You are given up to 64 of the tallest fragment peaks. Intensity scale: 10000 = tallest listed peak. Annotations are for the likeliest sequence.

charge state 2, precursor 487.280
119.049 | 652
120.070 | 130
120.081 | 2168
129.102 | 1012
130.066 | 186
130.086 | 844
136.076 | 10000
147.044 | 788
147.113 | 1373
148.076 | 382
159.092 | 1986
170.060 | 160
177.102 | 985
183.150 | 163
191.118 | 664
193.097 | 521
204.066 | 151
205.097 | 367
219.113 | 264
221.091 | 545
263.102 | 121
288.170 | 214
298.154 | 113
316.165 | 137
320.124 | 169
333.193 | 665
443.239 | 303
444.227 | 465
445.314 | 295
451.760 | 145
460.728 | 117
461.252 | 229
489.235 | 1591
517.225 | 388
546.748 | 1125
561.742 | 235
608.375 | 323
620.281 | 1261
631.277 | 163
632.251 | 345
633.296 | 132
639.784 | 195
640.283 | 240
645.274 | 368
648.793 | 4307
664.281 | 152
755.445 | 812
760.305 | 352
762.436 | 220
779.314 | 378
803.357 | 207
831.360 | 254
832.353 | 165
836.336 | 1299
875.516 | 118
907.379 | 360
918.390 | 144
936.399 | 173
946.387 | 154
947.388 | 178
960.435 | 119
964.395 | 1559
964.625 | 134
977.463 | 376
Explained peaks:
ion	m/z
y_1 +K	147.113
y_4 +LGK	445.314
y_5 +Y	608.375
y_6 +F	755.445
y_7++ +F	451.760
b_2 +AF	219.113
y_1-H2O	129.102
y_1-NH3	130.086
a_2	191.118
immonium F	120.081
immonium Y	136.076
Interpretation: AFFYLGKK
Confidence: 0.99
Could also be: none
Theoretical neutral mass: 972.5433 Da | Matched intensity: 41% | Backbone bonds with an ion: 5 of 7 | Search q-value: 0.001 | Protein: Peptidoglycan glycosyltransferase (Celly_1413, F0RHX6) | Protein positions: 118-125 | Species: Cellulophaga lytica

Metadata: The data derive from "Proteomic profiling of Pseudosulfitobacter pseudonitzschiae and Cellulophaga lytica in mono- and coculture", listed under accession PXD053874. The study's record names Cellulophaga lytica and Pseudosulfitobacter pseudonitzschiae. Sample details: material: cells from agar colonies; medium: RMAR agar (1.2% agar). Proteins were subjected to digestion with trypsin. MS/MS on Orbitrap Exploris 480, fragmentation by HCD.